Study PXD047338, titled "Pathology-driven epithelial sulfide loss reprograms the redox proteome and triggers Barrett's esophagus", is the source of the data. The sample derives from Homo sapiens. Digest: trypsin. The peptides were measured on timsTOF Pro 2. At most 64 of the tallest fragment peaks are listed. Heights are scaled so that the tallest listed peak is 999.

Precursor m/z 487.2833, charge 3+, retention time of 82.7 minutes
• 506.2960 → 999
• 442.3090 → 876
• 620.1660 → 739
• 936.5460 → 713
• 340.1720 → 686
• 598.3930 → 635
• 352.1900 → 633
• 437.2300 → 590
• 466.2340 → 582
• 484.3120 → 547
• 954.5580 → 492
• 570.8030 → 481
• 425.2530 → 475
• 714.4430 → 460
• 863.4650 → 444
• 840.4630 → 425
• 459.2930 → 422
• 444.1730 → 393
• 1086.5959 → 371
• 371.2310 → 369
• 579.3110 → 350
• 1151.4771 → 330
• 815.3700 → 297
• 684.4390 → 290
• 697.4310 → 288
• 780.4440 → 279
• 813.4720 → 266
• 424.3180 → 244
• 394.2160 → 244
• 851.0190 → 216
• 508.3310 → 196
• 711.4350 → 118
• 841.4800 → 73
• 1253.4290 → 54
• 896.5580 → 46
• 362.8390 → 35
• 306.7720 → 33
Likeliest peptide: KELIIN(deam)EILVM(ox)K - toss-up
Neutral mass: 1458.828 Da
Peak identities: 371.2310 -> b3, 442.3090 -> y4-CH4SO, 484.3120 -> b4, 506.2960 -> y4, 813.4720 -> a7, 841.4800 -> b7, 863.4650 -> y7, 936.5460 -> b8-H2O, 954.5580 -> b8